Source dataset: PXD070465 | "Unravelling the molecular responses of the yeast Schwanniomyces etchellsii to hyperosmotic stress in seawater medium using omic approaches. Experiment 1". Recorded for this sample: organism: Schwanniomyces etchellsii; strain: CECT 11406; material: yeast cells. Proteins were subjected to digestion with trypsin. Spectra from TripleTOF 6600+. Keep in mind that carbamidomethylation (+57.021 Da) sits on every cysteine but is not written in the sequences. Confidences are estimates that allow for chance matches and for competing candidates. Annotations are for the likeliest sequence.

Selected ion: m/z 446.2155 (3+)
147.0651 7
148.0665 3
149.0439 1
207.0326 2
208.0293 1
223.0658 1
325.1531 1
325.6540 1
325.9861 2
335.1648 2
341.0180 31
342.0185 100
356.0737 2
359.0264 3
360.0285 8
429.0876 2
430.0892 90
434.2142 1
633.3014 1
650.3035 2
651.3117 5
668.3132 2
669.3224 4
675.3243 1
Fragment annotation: 335.1648: y6(2+), 650.3035: b7-H2O, 668.3132: b7, 669.3224: y6
ID: LDAPSSPHACPGK [60%]
Precursor neutral mass: 1335.625 Da